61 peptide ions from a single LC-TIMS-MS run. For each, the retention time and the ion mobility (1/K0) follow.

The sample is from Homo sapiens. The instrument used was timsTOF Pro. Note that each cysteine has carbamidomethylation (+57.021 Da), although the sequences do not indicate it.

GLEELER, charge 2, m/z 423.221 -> 1/K0 0.778, RT 34.3 min
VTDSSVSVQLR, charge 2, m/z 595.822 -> 1/K0 0.896, RT 38.3 min
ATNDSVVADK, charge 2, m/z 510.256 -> 1/K0 0.831, RT 15.9 min
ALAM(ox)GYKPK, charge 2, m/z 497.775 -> 1/K0 0.871, RT 17.4 min
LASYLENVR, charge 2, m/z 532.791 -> 1/K0 0.864, RT 43.7 min
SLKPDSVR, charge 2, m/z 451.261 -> 1/K0 0.833, RT 15.8 min
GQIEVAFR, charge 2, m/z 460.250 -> 1/K0 0.796, RT 43.2 min
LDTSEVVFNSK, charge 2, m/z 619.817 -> 1/K0 0.895, RT 47.4 min
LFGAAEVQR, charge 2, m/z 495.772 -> 1/K0 0.824, RT 39.1 min
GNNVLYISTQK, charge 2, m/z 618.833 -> 1/K0 0.915, RT 41.3 min
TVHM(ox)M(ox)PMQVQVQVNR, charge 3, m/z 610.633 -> 1/K0 0.832, RT 36.6 min
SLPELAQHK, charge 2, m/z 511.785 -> 1/K0 0.851, RT 27.5 min
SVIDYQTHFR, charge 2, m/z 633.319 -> 1/K0 0.943, RT 40.8 min
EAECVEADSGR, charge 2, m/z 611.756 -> 1/K0 0.876, RT 18.8 min
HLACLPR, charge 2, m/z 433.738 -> 1/K0 0.789, RT 23.3 min
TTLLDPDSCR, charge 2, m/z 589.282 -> 1/K0 0.891, RT 39.3 min
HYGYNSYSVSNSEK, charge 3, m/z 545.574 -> 1/K0 0.859, RT 27.3 min
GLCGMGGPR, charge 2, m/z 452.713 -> 1/K0 0.789, RT 27.1 min
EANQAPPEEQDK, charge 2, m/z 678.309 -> 1/K0 0.921, RT 16.5 min
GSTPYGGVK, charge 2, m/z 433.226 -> 1/K0 0.771, RT 19.3 min
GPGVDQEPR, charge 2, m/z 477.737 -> 1/K0 0.788, RT 18.8 min
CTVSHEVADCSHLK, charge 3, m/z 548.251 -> 1/K0 0.821, RT 24.5 min
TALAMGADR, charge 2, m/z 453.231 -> 1/K0 0.831, RT 27.2 min
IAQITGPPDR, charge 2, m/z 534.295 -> 1/K0 0.830, RT 33.6 min
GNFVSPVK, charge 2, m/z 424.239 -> 1/K0 0.773, RT 32.1 min
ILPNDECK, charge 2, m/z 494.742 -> 1/K0 0.821, RT 23.5 min
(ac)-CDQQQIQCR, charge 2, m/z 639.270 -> 1/K0 0.923, RT 27.2 min
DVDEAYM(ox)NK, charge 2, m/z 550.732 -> 1/K0 0.842, RT 22.6 min
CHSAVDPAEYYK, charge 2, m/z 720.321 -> 1/K0 0.977, RT 34.5 min
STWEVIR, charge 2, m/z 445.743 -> 1/K0 0.782, RT 43.8 min
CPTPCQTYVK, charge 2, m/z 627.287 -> 1/K0 0.925, RT 28.4 min
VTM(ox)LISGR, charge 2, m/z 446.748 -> 1/K0 0.791, RT 28.7 min
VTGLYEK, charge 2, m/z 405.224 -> 1/K0 0.764, RT 23.2 min
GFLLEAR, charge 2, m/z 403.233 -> 1/K0 0.783, RT 47.9 min
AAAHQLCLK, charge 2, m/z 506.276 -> 1/K0 0.864, RT 19.6 min
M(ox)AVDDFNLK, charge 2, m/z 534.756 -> 1/K0 0.842, RT 43.7 min
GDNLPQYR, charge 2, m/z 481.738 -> 1/K0 0.819, RT 29.0 min
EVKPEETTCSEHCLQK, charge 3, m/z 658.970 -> 1/K0 0.936, RT 22.7 min
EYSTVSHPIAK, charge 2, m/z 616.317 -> 1/K0 0.930, RT 22.8 min
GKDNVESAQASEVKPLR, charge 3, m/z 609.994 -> 1/K0 0.898, RT 27.1 min
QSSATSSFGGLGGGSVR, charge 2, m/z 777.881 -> 1/K0 1.023, RT 42.6 min
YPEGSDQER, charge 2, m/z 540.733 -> 1/K0 0.843, RT 15.8 min
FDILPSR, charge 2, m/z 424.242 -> 1/K0 0.782, RT 53.3 min
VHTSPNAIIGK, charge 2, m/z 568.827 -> 1/K0 0.891, RT 26.8 min
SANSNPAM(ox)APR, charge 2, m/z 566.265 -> 1/K0 0.843, RT 14.7 min
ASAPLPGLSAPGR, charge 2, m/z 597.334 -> 1/K0 0.880, RT 48.7 min
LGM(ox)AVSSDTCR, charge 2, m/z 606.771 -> 1/K0 0.925, RT 22.3 min
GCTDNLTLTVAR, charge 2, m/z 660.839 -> 1/K0 0.937, RT 46.7 min
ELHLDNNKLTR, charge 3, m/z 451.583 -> 1/K0 0.793, RT 28.6 min
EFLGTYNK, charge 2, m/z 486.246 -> 1/K0 0.824, RT 36.0 min
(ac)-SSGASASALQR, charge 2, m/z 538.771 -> 1/K0 0.901, RT 30.6 min
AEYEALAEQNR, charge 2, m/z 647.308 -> 1/K0 0.952, RT 33.6 min
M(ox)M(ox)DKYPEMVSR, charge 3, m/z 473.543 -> 1/K0 0.808, RT 28.5 min
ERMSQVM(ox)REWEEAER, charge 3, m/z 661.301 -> 1/K0 0.916, RT 41.2 min
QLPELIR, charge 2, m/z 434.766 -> 1/K0 0.799, RT 49.7 min
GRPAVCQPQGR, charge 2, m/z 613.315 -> 1/K0 0.884, RT 15.7 min
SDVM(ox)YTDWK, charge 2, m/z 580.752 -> 1/K0 0.879, RT 39.7 min
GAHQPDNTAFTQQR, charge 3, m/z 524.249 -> 1/K0 0.772, RT 22.5 min
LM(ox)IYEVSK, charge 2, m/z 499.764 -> 1/K0 0.833, RT 42.0 min
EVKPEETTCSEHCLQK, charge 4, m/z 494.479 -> 1/K0 0.822, RT 22.7 min
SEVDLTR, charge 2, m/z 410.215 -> 1/K0 0.765, RT 24.8 min